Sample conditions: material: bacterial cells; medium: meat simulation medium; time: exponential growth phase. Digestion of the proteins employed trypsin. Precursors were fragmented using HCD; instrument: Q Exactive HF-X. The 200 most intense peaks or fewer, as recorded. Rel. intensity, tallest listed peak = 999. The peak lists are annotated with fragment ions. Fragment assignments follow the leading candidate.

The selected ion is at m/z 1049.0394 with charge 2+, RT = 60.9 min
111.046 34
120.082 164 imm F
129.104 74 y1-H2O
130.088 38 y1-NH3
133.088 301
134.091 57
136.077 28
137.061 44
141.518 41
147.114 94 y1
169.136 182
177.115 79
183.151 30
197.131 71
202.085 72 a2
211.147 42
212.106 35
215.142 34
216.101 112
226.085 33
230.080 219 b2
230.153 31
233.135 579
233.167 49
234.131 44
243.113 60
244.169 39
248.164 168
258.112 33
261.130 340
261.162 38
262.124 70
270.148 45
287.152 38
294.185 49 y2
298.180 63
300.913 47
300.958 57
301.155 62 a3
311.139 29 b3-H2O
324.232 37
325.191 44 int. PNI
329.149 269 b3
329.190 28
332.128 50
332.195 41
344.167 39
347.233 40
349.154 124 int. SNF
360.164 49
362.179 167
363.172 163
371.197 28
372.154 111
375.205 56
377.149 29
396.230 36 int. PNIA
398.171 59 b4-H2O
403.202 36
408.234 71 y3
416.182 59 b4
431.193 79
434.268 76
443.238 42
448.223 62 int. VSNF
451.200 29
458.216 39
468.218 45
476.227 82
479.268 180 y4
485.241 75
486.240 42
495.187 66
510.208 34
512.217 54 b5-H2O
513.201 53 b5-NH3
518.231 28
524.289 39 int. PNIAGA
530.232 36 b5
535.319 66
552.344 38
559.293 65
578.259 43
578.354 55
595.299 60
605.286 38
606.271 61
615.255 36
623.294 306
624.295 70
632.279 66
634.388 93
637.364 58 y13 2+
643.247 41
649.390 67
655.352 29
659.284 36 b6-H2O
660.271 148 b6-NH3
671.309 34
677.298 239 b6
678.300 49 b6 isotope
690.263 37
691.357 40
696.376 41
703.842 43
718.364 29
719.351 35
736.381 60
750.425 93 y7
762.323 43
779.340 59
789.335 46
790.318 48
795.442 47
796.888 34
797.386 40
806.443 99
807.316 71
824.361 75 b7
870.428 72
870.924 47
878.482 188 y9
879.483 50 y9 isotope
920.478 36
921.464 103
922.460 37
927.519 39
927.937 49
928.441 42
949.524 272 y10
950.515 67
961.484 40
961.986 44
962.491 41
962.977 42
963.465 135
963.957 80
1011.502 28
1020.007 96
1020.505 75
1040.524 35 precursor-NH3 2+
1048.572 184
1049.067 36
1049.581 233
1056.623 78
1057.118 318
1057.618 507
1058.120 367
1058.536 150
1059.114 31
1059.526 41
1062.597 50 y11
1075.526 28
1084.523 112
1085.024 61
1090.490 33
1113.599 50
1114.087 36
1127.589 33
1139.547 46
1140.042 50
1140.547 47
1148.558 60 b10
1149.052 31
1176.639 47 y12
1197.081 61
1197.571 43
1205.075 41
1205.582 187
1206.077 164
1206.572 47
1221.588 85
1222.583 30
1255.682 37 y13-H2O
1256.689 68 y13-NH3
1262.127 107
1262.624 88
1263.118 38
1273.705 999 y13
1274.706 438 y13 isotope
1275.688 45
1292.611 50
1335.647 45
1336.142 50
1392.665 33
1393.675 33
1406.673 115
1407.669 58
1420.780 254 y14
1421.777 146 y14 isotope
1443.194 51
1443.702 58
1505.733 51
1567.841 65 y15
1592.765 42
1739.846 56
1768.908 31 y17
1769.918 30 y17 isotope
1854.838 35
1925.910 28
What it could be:
  NDVSNFFPNIAGATAVANFK: high, 99%
Modifications: none
Calculated monoisotopic mass: 2096.0327 Da
Precursor error: +15.0 ppm
Cleavages seen: 15 of 19
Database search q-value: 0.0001
Observed mass: 2096.064 Da